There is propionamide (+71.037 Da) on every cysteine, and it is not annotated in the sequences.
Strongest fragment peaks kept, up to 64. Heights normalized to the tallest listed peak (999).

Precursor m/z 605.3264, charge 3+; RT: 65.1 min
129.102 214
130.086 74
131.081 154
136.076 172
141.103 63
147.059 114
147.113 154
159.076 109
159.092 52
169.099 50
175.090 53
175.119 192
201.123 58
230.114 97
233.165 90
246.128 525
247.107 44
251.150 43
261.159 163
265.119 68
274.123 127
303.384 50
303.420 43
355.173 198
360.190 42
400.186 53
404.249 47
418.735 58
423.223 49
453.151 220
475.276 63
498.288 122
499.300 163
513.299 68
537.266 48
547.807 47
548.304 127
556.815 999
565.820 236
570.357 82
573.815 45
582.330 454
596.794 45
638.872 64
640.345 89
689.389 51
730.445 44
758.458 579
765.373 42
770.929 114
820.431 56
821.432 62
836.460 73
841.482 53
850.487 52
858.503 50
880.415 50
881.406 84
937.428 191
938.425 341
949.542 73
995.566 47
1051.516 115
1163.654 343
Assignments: y1 +K 147.113 | y4 +TGV 404.249 | y7 +NLV 730.445 | y8 +Q 858.503 | y9 +H 995.566 | y9 2+ 498.288 | y11 +PA 1163.654 | y11 2+ 582.330 | y12 2+ +I 638.872 | y13 2+ +T 689.389 | y14 2+ +Y 770.929 | b2 +CV 274.123 | y1-H2O 129.102 | y1-NH3 130.086 | y8-NH3 841.482 | y11-NH3 2+ 573.815 | a1 147.059 | a2 246.128 | Y immonium 136.076
Likeliest peptide: CVYTIPAHQNLVTGVK (99%)
PTMs: only the fixed ones; Formula: C81H132N22O23S; Precursor mass error: +1.0 ppm; Intensity explained: 33%; Bonds covered: 9 of 15; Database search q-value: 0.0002; From protein: U4/U6 small nuclear ribonucleoprotein Prp4 (PRPF4, O43172); Position in protein: 441-456; Taxon: Homo sapiens; Order taken from the database: C1-V2, P6-A7, N10-V12, T13-V15

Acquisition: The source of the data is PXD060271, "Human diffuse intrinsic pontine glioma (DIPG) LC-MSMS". This one is from Homo sapiens. Peptides were produced with trypsin as the protease. Instrument: Q Exactive HF (fragmentation by HCD).